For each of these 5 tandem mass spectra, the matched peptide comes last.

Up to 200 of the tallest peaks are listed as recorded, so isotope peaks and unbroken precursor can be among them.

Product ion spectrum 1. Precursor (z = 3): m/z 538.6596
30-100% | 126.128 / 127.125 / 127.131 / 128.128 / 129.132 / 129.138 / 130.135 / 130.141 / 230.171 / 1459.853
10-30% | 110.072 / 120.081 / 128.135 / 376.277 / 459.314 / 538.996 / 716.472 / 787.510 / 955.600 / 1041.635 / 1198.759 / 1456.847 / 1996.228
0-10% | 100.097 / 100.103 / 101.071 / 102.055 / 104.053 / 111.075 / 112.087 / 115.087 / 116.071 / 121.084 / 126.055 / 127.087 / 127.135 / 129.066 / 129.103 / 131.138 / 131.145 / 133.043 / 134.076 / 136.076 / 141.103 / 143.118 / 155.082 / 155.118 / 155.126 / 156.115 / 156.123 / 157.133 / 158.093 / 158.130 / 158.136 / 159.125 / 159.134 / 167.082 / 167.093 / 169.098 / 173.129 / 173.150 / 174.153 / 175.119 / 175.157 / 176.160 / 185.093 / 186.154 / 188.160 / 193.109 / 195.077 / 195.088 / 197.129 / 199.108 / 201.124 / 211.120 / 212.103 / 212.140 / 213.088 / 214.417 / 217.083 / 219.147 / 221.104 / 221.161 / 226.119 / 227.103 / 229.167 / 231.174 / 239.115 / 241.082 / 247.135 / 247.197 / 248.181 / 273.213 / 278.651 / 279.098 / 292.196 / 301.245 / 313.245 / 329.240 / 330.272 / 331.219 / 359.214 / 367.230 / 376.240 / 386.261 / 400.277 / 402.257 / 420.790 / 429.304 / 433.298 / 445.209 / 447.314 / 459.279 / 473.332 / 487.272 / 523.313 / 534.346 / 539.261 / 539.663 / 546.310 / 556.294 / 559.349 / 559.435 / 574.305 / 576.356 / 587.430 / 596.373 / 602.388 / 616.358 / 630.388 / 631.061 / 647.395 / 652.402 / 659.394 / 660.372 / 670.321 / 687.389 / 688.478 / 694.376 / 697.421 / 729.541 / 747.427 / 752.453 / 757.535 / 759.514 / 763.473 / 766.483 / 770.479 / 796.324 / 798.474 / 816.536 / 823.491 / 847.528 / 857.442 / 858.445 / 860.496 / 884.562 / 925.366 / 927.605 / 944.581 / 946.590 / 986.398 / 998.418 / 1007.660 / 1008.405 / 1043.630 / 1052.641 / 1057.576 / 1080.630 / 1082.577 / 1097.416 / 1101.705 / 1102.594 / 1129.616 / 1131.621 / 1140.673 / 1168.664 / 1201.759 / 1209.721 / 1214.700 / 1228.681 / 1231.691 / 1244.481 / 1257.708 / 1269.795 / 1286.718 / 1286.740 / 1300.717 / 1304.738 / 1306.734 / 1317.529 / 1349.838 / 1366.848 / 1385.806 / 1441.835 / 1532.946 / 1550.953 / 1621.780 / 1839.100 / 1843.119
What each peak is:
376.277 y1
447.314 y2
534.346 y3
694.376 y4
857.442 y5
1214.700 y6
329.240 b1
400.277 b2
757.535 b3
1080.630 b5
429.304 y2-H2O
301.245 a1
729.541 a3
1052.641 a5
133.043 immonium C(cam)
136.076 immonium Y
230.171 tag ion
126.128 reporter
127.125 reporter
127.131 reporter
127.135 reporter
128.128 reporter
128.135 reporter
129.132 reporter
129.138 reporter
130.135 reporter
130.141 reporter
131.138 reporter
131.145 reporter
231.174 tag ion 13C
Sequence: [TMT6plex]-VAK[TMT6plex]YC[Carbamidomethyl]SAK[TMT6plex]
Match probability: 0.90
Not ruled out: none in contention

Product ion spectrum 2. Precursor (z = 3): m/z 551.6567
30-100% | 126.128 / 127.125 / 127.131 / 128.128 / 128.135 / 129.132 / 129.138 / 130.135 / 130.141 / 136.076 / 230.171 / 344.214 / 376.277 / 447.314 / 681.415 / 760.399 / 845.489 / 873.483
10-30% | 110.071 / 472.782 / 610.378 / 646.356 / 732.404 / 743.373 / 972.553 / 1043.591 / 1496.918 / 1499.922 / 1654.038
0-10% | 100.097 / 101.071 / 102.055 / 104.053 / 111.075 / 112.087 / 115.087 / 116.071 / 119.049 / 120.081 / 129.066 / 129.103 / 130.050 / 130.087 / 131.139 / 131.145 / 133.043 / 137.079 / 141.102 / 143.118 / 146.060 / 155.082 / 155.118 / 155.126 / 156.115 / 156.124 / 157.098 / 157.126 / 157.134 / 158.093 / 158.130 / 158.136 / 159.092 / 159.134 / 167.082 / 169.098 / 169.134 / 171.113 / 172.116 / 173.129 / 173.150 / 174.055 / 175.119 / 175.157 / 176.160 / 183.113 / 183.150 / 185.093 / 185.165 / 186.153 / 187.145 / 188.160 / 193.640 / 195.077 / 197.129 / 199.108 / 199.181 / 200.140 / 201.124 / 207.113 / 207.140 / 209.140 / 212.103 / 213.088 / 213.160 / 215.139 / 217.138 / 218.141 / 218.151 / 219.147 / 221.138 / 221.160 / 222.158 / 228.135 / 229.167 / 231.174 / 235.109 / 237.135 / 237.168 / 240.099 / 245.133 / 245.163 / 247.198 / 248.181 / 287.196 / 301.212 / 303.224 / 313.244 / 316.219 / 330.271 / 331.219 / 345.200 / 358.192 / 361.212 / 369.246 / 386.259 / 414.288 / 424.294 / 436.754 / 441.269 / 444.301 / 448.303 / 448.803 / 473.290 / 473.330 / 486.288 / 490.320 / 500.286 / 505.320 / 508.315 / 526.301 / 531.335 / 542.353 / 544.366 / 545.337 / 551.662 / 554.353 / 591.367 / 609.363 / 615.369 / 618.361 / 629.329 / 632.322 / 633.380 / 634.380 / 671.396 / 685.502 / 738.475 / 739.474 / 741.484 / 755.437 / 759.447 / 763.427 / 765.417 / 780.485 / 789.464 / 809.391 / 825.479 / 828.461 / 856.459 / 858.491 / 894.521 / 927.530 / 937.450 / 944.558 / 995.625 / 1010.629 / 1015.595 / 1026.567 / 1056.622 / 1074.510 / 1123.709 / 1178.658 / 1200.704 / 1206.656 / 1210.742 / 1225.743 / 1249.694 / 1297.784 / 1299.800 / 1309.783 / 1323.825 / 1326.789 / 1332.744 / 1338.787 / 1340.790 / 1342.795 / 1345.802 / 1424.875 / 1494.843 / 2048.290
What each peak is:
376.277 y1
447.314 y2
610.378 y3
681.415 y4
780.485 y5
193.640 b1^2
646.356 b3
760.399 b4
873.483 b5
972.553 b6
1043.591 b7
1206.656 b8
1249.694 y9-H2O
500.286 b2-NH3
629.329 b3-NH3
743.373 b4-NH3
856.459 b5-NH3
1026.567 b7-NH3
618.361 a3
732.404 a4
845.489 a5
944.558 a6
1015.595 a7
1178.658 a8
551.662 prec^3
102.055 immonium E
104.053 immonium M
112.087 immonium R-NH3
136.076 immonium Y
230.171 tag ion
126.128 reporter
127.125 reporter
127.131 reporter
128.128 reporter
128.135 reporter
129.132 reporter
129.138 reporter
130.135 reporter
130.141 reporter
131.139 reporter
131.145 reporter
137.079 immonium Y 13C
231.174 tag ion 13C
Sequence: [TMT6plex]-RMENLVAYAK[TMT6plex]
Match probability: 0.99
Not ruled out: none in contention

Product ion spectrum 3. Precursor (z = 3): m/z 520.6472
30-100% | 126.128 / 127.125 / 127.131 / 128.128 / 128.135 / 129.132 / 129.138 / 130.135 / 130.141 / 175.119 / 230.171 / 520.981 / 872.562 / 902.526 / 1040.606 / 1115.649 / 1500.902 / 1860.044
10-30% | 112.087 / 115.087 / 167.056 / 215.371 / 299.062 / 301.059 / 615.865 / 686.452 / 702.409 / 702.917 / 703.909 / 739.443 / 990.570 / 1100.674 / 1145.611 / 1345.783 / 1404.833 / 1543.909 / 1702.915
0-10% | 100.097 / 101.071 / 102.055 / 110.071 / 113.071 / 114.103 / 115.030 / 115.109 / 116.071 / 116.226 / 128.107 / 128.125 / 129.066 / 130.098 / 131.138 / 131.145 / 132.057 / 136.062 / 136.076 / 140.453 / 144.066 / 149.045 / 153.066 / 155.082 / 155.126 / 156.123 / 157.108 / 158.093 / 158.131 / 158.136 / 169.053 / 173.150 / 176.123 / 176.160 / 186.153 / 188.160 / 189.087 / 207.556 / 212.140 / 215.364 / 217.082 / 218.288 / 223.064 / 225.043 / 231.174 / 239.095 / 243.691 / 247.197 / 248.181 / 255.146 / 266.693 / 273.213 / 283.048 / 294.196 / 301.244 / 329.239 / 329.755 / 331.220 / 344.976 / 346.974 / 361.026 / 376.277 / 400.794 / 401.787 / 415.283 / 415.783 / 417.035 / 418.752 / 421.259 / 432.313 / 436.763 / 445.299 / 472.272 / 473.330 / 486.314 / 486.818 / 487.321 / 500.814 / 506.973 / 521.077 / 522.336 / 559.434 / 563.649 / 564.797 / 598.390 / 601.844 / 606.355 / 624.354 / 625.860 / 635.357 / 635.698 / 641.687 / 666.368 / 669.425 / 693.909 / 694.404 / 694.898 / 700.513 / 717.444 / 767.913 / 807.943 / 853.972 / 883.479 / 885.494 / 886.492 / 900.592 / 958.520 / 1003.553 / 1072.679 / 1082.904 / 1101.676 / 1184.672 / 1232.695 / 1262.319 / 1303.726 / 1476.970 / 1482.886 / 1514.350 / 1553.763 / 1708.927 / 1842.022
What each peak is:
175.119 y1
331.220 y2
700.513 b2
415.283 b3^2
900.592 b4
486.314 b5^2
1100.674 b6
157.108 y1-H2O
158.093 y1-NH3
606.355 b7-H2O^2
559.434 a1
1072.679 a6
102.055 immonium E
112.087 immonium R-NH3
230.171 tag ion
126.128 reporter
127.125 reporter
127.131 reporter
128.125 reporter
128.128 reporter
128.135 reporter
129.132 reporter
129.138 reporter
130.135 reporter
130.141 reporter
131.138 reporter
131.145 reporter
176.123 y1 13C
231.174 tag ion 13C
486.818 b5^2 13C
487.321 b5^2 13C2
1101.676 b6 13C
Sequence: [TMT6plex]-K[TMT6plex]LEAAEERR
Match probability: 0.90
Not ruled out: none in contention

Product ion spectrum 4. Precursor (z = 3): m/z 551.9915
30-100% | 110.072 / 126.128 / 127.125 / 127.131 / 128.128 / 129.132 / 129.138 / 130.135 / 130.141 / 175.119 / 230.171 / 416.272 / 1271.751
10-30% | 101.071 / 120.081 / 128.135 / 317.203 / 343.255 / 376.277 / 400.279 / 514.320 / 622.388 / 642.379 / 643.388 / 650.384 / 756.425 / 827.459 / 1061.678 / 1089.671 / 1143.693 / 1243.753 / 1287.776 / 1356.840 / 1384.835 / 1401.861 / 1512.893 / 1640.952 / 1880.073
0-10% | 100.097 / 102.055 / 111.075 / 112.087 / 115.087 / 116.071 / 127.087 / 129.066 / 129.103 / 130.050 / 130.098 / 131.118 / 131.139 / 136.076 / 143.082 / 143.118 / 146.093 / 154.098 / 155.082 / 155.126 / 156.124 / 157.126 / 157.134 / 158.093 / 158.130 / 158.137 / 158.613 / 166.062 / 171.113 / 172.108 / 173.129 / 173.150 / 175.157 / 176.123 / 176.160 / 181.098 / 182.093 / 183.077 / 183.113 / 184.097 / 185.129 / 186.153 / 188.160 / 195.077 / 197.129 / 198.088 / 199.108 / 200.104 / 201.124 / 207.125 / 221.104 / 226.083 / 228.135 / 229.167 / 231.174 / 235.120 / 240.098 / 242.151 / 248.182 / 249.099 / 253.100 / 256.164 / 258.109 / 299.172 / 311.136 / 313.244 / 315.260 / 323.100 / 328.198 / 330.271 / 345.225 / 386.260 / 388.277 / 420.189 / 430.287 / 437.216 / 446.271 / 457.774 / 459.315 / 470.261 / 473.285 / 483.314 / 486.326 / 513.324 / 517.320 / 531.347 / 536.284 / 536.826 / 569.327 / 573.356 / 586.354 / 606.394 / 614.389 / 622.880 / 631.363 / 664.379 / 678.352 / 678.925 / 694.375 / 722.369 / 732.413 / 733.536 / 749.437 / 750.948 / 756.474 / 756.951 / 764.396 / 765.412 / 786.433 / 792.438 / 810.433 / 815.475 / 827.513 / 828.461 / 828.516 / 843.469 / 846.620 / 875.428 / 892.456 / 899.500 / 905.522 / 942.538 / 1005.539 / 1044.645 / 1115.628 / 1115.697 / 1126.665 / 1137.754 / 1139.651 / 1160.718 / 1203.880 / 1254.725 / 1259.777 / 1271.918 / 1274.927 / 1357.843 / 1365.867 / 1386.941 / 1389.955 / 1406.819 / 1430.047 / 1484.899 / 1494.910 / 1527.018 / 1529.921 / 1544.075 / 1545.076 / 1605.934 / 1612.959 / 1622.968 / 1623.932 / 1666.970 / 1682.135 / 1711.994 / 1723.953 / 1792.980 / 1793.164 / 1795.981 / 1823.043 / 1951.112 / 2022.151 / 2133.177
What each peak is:
175.119 y1
345.225 y3
473.285 y4
643.388 y6
756.474 y7
827.513 y8
343.255 b1
400.279 b2
514.320 b3
642.379 b4
756.425 b5
827.459 b6
158.093 y1-NH3
328.198 y3-NH3
810.433 b6-NH3
315.260 a1
486.326 a3
101.071 immonium Q
112.087 immonium R-NH3
230.171 tag ion
126.128 reporter
127.125 reporter
127.131 reporter
128.128 reporter
128.135 reporter
129.132 reporter
129.138 reporter
130.135 reporter
130.141 reporter
131.139 reporter
176.123 y1 13C
231.174 tag ion 13C
828.461 b6 13C
Sequence: [TMT6plex]-LGNQNAALAVQAVR
Match probability: 0.90
Not ruled out: none in contention

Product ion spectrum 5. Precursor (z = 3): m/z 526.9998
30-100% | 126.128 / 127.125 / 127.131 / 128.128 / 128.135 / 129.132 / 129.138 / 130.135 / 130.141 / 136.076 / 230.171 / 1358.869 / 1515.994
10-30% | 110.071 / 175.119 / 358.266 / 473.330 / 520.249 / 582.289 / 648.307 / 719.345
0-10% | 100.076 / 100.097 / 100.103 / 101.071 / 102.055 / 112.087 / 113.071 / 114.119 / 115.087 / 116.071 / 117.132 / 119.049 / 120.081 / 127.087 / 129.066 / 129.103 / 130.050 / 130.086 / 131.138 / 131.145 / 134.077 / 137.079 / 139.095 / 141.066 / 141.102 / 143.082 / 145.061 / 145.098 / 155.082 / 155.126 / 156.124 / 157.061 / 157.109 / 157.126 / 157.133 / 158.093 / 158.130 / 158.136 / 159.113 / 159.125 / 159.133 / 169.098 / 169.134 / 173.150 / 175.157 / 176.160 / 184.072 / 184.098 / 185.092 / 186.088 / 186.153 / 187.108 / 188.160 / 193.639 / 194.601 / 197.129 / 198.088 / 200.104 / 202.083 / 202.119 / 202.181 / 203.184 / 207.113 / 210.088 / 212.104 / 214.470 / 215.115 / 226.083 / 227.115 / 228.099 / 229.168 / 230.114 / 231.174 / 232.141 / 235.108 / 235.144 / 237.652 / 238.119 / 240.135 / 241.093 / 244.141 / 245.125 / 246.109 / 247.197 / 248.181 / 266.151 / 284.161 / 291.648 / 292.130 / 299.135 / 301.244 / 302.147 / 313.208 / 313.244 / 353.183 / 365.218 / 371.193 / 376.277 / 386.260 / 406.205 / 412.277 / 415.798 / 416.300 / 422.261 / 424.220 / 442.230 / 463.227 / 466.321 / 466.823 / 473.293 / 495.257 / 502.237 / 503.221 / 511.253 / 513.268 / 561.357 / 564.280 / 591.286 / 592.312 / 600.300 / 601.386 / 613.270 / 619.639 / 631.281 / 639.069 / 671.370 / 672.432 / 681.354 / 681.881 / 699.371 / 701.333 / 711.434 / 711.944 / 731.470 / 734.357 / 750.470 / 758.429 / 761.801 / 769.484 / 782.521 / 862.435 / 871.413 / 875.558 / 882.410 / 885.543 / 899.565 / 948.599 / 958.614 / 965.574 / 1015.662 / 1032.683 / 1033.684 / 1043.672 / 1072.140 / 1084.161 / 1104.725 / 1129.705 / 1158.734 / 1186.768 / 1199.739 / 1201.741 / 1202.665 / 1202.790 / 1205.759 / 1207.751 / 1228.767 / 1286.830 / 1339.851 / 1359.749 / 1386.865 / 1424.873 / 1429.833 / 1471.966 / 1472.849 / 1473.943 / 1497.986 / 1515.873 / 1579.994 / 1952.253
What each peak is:
376.277 y1
473.330 y2
415.798 y3^2
466.321 y4^2
1032.683 y5
1202.790 y7
358.266 y1-H2O
1015.662 y5-NH3
412.277 b2-CH4SO
230.171 tag ion
126.128 reporter
127.125 reporter
127.131 reporter
128.128 reporter
128.135 reporter
129.132 reporter
129.138 reporter
130.135 reporter
130.141 reporter
131.138 reporter
131.145 reporter
231.174 tag ion 13C
1033.684 y5 13C
Sequence: [TMT6plex]-M[Oxidation]VATTK[TMT6plex]PK[TMT6plex]
Match probability: 0.90
Not ruled out: none in contention

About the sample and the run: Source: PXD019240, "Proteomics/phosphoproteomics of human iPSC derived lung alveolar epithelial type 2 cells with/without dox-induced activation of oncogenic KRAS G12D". Species of origin: Homo sapiens. Proteins were subjected to digestion with trypsin. Data were collected on Q Exactive HF-X. Multiply charged fragments may be listed at their singly charged m/z, since the data were charge-deconvoluted.